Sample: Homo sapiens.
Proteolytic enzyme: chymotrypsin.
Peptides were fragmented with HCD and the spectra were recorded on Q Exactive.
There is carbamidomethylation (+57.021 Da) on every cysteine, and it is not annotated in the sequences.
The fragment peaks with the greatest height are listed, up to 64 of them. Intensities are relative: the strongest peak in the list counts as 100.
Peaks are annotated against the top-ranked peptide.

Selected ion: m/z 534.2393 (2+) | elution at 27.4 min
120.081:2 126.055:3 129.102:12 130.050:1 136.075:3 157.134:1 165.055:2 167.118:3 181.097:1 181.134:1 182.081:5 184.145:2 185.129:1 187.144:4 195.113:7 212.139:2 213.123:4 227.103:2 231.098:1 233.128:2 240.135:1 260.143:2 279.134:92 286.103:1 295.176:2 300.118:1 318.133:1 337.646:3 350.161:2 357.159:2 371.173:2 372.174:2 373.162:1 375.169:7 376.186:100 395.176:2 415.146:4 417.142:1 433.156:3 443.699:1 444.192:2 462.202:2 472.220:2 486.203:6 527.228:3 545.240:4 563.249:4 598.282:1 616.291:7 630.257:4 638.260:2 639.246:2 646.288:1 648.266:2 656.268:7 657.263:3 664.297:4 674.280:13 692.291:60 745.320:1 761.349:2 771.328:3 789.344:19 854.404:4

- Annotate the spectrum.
  182.081: y1, 279.134: y2, 376.186: y3, 260.143: b2, 375.169: b3, 462.202: b4, 563.249: b5, 692.291: b6, 789.344: b7, 395.176: b7^2, 443.699: b8^2, 357.159: b3-18, 444.192: b4-18, 545.240: b5-18, 674.280: b6-18, 337.646: b6-18^2, 771.328: b7-18, 664.297: a6, 761.349: a7, 167.118: int PP-28, 195.113: int PP, 227.103: int EP, 231.098: int TE, 433.156: int DSTE, 136.075: imm(Y)

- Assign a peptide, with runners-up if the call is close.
  KMDSTEPPY
How sure: 99%
Could also be: none found